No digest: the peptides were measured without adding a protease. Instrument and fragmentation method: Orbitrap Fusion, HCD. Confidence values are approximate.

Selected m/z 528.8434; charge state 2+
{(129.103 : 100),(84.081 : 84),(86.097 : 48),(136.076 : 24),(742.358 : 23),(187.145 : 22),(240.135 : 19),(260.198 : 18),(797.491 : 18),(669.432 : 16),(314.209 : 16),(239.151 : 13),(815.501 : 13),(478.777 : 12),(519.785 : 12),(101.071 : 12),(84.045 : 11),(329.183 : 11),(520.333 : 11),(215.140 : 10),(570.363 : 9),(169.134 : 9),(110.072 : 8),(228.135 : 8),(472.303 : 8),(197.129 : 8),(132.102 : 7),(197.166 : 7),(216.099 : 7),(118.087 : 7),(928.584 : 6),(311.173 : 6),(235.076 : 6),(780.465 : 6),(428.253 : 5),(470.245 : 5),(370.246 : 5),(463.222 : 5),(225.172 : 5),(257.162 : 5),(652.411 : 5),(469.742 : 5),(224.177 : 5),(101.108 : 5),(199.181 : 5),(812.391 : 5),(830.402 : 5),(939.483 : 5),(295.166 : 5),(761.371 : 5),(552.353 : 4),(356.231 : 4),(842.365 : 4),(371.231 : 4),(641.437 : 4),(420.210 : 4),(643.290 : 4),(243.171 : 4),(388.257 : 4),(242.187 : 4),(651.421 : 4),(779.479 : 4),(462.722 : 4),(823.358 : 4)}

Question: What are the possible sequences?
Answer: KLNTLVQKL
How sure: very strong, 99%

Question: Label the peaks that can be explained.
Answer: 132.102 [y_1+], 260.198 [y_2+], 388.257 [y_3+], 815.501 [y_7+], 928.584 [y_8+], 242.187 [b_2+], 356.231 [b_3+], 570.363 [b_5+], 669.432 [b_6+], 797.491 [b_7+], 243.171 [y_2-NH3+], 370.246 [y_3-H2O+], 371.231 [y_3-NH3+], 224.177 [b_2-H2O+], 552.353 [b_5-H2O+], 651.421 [b_6-H2O+], 652.411 [b_6-NH3+], 779.479 [b_7-H2O+], 780.465 [b_7-NH3+], 101.108 [a_1+], 641.437 [a_6+], 520.333 [prec-NH3++], 311.173 [internal-LNT-H2O], 314.209 [internal-TLV], 329.183 [internal-LNT], 428.253 [internal-NTLV], 84.045 [immonium Q-NH3], 84.081 [immonium K-NH3], 86.097 [immonium L/I], 101.071 [immonium Q]

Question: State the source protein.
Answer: Transcriptional regulator ATRX (ATRX, P46100), residues 10 to 18.

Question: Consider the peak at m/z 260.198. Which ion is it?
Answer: Ion y_2+ is the peak at m/z 260.198: the last 2 residues (KL), charge 1+.

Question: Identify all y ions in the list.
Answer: y1, y2, y3, y7 and y8.

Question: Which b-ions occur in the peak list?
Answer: b2, b3, b5, b6 and b7.